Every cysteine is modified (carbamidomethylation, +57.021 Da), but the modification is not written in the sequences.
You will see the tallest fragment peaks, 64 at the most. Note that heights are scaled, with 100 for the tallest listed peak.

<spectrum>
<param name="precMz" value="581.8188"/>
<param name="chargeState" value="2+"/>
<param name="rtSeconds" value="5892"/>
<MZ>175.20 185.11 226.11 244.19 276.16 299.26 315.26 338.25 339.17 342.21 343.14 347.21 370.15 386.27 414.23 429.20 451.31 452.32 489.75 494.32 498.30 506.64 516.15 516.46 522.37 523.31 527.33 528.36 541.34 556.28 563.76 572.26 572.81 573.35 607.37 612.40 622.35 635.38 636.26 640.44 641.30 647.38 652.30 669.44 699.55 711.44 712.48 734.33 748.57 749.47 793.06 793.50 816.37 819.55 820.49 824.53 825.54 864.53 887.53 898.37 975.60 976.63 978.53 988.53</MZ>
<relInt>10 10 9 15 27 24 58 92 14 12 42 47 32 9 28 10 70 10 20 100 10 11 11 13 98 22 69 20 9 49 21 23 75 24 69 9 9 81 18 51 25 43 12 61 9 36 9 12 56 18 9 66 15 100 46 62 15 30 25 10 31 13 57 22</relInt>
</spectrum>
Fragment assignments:
* 175.20 = y1
* 185.11 = b2
* 276.16 = y2
* 299.26 = b3
* 342.21 = a4
* 347.21 = y3
* 370.15 = b4
* 489.75 = y8(2+)
* 494.32 = y4
* 556.28 = b5
* 572.81 = p-18(2+)
* 607.37 = y5
* 652.30 = b6-17
* 669.44 = b6
* 793.50 = y6
* 816.37 = b7
* 864.53 = y7
* 887.53 = b8
* 978.53 = y8
* 988.53 = b9
Proposed peptides:
- AINAWLFATR (confidence 0.99)
Formula: C55H83N15O13 | Monoisotopic mass: 1161.6295 Da | Mass error: -5.5 ppm | Bond coverage: 8 of 9 | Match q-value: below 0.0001 | Neutral mass: 1161.623 Da

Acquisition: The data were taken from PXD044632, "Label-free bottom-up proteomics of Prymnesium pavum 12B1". Sample source (organism): Prymnesium parvum. Experimental condition: strain: 12B1; material: lyophilized cell pellet; extract: tryptic peptides (urea/SDS lysate). The digest was prepared with trypsin. Measured on Orbitrap Fusion (CID). Fragment masses are of low resolution, good to about 0.5 m/z.